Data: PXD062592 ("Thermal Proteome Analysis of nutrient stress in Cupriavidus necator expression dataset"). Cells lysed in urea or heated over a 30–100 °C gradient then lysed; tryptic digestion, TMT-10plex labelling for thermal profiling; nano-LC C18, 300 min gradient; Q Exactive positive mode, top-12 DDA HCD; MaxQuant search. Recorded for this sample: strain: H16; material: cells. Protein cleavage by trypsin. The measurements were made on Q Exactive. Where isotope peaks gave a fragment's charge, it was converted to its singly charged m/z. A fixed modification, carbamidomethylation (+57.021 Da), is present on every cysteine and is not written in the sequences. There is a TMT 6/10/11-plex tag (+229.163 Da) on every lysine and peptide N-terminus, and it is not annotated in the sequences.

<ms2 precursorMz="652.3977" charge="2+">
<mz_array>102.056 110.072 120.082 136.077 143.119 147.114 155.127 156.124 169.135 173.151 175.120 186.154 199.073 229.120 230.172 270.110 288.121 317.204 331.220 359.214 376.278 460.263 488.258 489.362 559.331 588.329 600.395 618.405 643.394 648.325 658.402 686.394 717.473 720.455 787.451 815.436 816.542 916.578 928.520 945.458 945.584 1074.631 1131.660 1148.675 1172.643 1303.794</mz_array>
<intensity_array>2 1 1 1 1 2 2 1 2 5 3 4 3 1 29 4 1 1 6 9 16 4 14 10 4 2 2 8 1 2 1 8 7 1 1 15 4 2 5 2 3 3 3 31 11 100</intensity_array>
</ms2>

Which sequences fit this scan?
EEVVEIK
Posterior probability: 0.99
Next best: none close

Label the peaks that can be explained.
* 102.056 = Imm-E
* 230.172 = tag ion
* 331.220 = a1
* 359.214 = b1
* 376.278 = y1
* 460.263 = a2
* 488.258 = b2
* 489.362 = y2
* 559.331 = a3
* 600.395 = y3-H2O
* 618.405 = y3
* 643.394 = prec-H2O^2
* 658.402 = a4
* 686.394 = b4
* 717.473 = y4
* 815.436 = b5
* 816.542 = y5
* 928.520 = b6
* 945.584 = y6
* 1303.794 = prec